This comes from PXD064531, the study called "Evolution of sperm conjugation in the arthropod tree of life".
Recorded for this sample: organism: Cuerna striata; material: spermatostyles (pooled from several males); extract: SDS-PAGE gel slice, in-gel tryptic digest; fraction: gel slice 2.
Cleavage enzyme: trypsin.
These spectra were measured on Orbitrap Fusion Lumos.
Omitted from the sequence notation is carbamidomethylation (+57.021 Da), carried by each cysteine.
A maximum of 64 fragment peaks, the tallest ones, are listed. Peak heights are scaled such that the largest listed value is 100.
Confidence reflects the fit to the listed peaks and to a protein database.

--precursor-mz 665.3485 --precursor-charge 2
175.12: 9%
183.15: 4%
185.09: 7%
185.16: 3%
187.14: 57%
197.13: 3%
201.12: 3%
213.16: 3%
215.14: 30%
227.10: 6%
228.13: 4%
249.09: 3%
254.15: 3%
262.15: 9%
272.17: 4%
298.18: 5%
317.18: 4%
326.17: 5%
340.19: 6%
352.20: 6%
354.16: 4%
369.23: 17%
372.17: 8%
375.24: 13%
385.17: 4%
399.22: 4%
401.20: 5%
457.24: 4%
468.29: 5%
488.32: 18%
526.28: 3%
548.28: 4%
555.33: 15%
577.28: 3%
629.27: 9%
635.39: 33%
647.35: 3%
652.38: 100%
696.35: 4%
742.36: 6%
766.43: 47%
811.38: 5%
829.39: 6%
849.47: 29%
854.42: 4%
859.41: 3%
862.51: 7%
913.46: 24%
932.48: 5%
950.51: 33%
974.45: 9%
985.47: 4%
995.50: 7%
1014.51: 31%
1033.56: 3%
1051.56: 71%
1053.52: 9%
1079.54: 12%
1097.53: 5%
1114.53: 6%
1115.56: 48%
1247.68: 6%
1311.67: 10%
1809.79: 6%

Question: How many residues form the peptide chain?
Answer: 11 residues in total.

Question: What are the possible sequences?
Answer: TLTTM[Oxidation]MFILSR
Match probability: 98%

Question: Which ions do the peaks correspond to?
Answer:
175.12: y1
262.15: y2
375.24: y3
488.32: y4
635.39: y5
766.43: y6
913.46: y7
457.24: y7^2+
1014.51: y8
1115.56: y9
215.14: b2
849.47: y7-64
950.51: y8-64
1051.56: y9-64
197.13: b2-18
298.18: b3-18
399.22: b4-18
187.14: a2
201.12: internal LS
249.09: internal TM[Oxidation]

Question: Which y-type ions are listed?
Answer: y1, y2, y3, y4, y5, y6, y7, y8 and y9.